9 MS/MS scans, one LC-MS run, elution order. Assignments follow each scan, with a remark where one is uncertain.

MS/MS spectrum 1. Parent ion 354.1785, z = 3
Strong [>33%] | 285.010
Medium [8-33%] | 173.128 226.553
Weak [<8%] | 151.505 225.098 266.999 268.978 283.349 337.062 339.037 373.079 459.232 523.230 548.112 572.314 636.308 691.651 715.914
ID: SLSHISNM(ox)R - probable, 90%
Monoisotopic mass: 1059.5131 Da | Bonds covered: 2 of 8 | Protein match: Probable butyrate kinase (buk, H9UAE2) | Order taken from the database: S1-H4, S6-R9
Assignments: 173.13 = a2, 459.23 = y4-CH4SO, 523.23 = y4, 572.31 = y5-CH4SO, 636.31 = y5

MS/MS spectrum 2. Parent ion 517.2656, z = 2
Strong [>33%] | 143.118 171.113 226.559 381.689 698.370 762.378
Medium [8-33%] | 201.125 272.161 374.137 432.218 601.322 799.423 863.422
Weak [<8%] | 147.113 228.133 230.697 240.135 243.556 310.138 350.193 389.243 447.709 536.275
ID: AVTPEM(ox)IEK - confident, 99%
Monoisotopic mass: 1032.5161 Da | Bonds covered: 5 of 8 | Protein match: Serine-pyruvate aminotransferase/archaeal aspartate aminotransferase (Ferpe_0342, H9UAE0) | Order taken from the database: A1-V2, P4-E5, I7-E8
Assignments: 143.12 = a2, 147.11 = y1, 171.11 = b2, 201.13 = int VT, 272.16 = b3, 374.14 = int PEM(ox), 381.69 = y6++, 389.24 = y3, 432.22 = y7++, 536.28 = y4, 601.32 = y5-CH4SO, 698.37 = y6-CH4SO, 762.38 = y6, 799.42 = y7-CH4SO, 863.42 = y7

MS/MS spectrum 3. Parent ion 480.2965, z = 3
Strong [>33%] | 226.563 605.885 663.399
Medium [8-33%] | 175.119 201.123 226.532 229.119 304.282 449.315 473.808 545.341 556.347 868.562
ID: IDVSRPIITVVAR - likely, 80%; IDVSRPLITVVAR - unlikely, 20%
Mass alone cannot separate the I and L versions.
Assignments, taking the likeliest candidate: 175.12 = y1, 201.12 = a2, 229.12 = b2, 545.34 = y5, 556.35 = y10++, 605.89 = y11++, 663.40 = y12++, 868.56 = y8

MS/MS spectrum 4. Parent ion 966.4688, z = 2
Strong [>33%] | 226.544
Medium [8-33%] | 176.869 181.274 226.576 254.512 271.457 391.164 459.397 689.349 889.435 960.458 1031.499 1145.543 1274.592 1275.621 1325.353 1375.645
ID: SLDQLTENAAAETDAQVR - probable, 90%
Monoisotopic mass: 1930.9232 Da | Bonds covered: 7 of 17 | Protein match: ABC-type dipeptide transport system, periplasmic component (Ferpe_0304, H9UAA2) | Order taken from the database: S1-L5, A11-E12, T13-R18
Assignments: 689.35 = y6, 889.44 = y8, 960.46 = y9, 1031.50 = y10, 1145.54 = y11, 1274.59 = y12, 1375.65 = y13

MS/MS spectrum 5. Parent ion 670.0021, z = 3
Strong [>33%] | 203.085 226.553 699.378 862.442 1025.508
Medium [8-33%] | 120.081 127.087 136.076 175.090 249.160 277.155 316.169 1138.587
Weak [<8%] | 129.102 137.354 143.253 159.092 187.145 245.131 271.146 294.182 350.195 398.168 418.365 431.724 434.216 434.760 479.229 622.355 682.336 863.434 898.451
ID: LTDTEKSTAYFEGTGIFK - possible, 60%; another sequence or form - possible, 40%
Assignments: 120.08 = imm(F), 129.10 = y1-H2O, 136.08 = imm(Y), 187.15 = a2, 277.16 = y2-NH3, 294.18 = y2, 622.36 = y6, 898.45 = y8
Probable co-eluting peptide: AMLYYPQELGR (2+, m/z 670.84): 203.09 = b2, 316.17 = b3, 479.23 = b4, 699.38 = y6, 862.44 = y7, 1025.51 = y8, 1138.59 = y9

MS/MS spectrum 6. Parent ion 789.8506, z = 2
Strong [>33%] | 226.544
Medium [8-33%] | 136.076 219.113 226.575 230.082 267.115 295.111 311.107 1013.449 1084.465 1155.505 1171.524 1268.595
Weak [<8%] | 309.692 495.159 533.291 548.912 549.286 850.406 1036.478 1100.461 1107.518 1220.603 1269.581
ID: YM(ox)IAADSYDGGLMR - probable, 90%
Monoisotopic mass: 1577.6854 Da | Bonds covered: 5 of 13 | Protein match: ABC-type sugar transport system, periplasmic component (Ferpe_1216, H9UCR1) | Order taken from the database: Y1-M2, D6-D9, G10-R14
Assignments: 136.08 = imm(Y), 311.11 = b2, 533.29 = y5, 1013.45 = y9, 1084.47 = y10, 1155.51 = y11, 1268.60 = y12

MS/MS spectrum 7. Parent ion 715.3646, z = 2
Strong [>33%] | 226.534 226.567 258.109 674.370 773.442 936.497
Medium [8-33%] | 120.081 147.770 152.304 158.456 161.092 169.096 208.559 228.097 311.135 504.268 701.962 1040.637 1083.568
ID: TSSAFYVAVELDK - probable, 90%
Monoisotopic mass: 1428.7137 Da | Bonds covered: 5 of 12 | Protein match: CBM20 domain-containing protein (Ferpe_1782, H9UE92) | Order taken from the database: T1-A4, A8-V9, E10-K13
Assignments: 120.08 = imm(F), 161.09 = a2, 258.11 = b3-H2O, 311.14 = int FY, 504.27 = y4, 674.37 = y6, 773.44 = y7, 936.50 = y8, 1083.57 = y9

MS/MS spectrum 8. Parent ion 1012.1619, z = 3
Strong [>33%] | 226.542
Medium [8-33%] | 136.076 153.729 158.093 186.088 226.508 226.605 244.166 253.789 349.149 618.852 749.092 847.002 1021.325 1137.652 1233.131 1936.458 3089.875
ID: NAYGETEGPVWSFSTGDVPTKPELVEPK - possible, 60%; another sequence or form - possible, 40%
Assignments: 136.08 = imm(Y), 158.09 = a2, 186.09 = b2, 244.17 = y2, 349.15 = b3, 618.85 = y11++, 1137.65 = y10

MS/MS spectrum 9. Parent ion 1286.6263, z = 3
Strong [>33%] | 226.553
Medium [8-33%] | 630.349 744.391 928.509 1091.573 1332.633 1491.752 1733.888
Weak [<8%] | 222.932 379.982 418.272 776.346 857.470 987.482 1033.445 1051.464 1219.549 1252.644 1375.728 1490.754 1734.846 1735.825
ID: YPTGDEITSSPAIGSDGTIYVGSVDGNLYALNPDGTLK - probable, 90%
Monoisotopic mass: 3856.8531 Da | Bonds covered: 13 of 37 | Protein match: WD40-like repeat protein (Ferpe_0712, H9UBE2) | Order taken from the database: Y1-I7, T8-S10, P11-A12, G14-V21, G22-V24, G26-L28, P33-D34, G35-K38
Assignments: 418.27 = y4, 630.35 = y6, 744.39 = y7, 776.35 = b7, 857.47 = y8, 928.51 = y9, 1033.45 = b10-H2O, 1051.46 = b10, 1091.57 = y10, 1219.55 = b12, 1332.63 = b13, 1375.73 = y13, 1490.75 = y14, 1491.75 = y14 13C, 1733.89 = y17

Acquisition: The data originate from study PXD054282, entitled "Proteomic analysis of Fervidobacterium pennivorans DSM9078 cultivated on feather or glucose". In terms of species, the sample is from Fervidobacterium pennivorans DSM 9078. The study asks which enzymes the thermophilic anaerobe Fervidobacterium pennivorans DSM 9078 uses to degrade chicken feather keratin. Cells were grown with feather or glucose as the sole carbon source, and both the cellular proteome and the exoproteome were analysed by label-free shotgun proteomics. Experimental condition: strain: DSM 9078; genome: CP003260. The proteins were cleaved with trypsin. Tandem mass spectra were obtained on Orbitrap Exploris 480.